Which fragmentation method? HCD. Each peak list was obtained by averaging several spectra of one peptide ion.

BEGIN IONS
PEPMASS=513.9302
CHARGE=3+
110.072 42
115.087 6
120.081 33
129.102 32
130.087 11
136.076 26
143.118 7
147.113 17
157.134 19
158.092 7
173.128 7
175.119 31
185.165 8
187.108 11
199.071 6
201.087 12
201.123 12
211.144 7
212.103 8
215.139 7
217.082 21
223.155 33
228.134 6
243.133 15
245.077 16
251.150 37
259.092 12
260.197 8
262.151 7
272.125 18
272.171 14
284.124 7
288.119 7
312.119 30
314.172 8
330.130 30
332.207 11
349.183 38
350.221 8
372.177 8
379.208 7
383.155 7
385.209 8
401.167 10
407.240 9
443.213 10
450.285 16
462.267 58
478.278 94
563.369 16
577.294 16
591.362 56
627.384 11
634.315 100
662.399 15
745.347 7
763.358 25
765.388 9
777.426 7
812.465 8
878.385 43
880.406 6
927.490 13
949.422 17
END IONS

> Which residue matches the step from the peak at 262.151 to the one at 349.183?
The two peaks differ by 87.032; this matches serine (S), residue mass 87.032.

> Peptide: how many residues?
Residue count: 15.

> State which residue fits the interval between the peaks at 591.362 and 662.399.
The difference is 71.037, which corresponds to alanine (A), residue mass 71.037.

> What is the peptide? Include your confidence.
HIVGAIAN[+0.9840]EGDISSR
Match probability: 99%

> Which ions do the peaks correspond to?
110.072  imm. H
158.092  y(1)-NH3
173.128  internal IS-CO
175.119  y(1)
201.123  internal IS
217.082  internal N[+0.9840]E-CO
223.155  a(2)
228.134  internal VGA
245.077  internal N[+0.9840]E
251.150  b(2)
262.151  y(2)
332.207  b(3)-H2O
349.183  y(3)
350.221  b(3)
407.240  b(4)
450.285  a(5)
462.267  y(4)
478.278  b(5)
563.369  a(6)
577.294  y(5)
591.362  b(6)
634.315  y(6)
662.399  b(7)
745.347  y(7)-H2O
763.358  y(7)
777.426  b(8)
878.385  y(8)
949.422  y(9)

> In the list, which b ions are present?
b2, b3, b4, b5, b6, b7 and b8.